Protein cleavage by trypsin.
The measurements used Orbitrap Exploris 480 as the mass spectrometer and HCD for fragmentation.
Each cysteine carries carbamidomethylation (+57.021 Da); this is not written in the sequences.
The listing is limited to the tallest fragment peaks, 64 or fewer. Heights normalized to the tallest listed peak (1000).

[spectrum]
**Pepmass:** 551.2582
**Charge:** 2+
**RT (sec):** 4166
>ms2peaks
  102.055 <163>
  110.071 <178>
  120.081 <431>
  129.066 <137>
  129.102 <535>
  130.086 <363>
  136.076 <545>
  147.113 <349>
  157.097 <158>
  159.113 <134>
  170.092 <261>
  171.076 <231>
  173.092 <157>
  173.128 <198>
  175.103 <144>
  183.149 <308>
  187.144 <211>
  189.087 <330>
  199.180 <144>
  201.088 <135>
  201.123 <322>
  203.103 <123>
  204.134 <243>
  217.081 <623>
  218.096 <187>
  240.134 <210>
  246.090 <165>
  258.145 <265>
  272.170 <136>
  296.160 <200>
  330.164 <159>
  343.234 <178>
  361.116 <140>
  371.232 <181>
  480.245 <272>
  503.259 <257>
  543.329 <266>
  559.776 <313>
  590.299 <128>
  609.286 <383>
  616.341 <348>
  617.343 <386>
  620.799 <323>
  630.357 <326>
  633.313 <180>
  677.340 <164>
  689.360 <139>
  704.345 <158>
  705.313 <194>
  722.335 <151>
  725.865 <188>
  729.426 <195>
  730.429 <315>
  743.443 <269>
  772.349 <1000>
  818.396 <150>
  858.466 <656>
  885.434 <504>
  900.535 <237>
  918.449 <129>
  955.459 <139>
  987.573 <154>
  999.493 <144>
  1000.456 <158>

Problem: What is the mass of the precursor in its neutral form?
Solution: Mass (neutral) 1100.502 Da, computed as (m/z − 1.00728) × 2.

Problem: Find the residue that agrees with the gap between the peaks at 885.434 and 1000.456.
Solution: Gap of 115.022 observed, consistent with residue mass 115.027 for aspartate (D).

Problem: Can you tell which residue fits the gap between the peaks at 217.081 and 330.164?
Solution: The spacing comes out at 113.083. That corresponds to leucine or isoleucine (L/I), residue mass 113.084.

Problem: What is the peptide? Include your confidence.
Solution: TDIYEFEGK
How sure: 99%

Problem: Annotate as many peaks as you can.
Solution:
Imm-E 102.06
Imm-F 120.08
y1-H2O 129.10
y1-NH3 130.09
Imm-Y 136.08
y1 147.11
a2 189.09
y2 204.13
b2 217.08
b3 330.16
y4 480.25
y5 609.29
y6 772.35
y7 885.43
y8 1000.46
Probable co-eluting peptide: LSGLIIGQNGK/2 at m/z 550.33, with b2 201.12, b3 258.15, y5 503.26, y6 616.34, y7 729.43